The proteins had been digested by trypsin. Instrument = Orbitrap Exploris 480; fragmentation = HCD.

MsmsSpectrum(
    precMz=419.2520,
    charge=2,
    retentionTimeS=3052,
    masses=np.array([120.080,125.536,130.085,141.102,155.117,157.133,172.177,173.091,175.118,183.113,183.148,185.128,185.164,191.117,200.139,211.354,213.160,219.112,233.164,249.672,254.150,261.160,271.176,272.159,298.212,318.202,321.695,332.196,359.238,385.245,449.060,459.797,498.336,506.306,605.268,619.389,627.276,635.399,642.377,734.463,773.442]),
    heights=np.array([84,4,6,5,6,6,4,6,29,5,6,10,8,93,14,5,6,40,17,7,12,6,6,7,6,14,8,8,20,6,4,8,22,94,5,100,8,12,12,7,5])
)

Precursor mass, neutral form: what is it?
In daltons, 836.489, from (m/z − 1.00728) × 2.

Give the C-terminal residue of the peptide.
The residue is arginine (R).

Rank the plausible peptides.
1) AFIFALR [85%]

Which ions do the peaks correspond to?
120.080 -> imm F; 157.133 -> internal AL-CO; 175.118 -> y1; 185.128 -> internal AL; 191.117 -> a2; 219.112 -> b2; 233.164 -> internal FI-CO; 261.160 -> internal FI; 271.176 -> y2-NH3; 332.196 -> b3; 359.238 -> y3; 506.306 -> y4; 619.389 -> y5

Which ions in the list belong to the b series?
b2 and b3.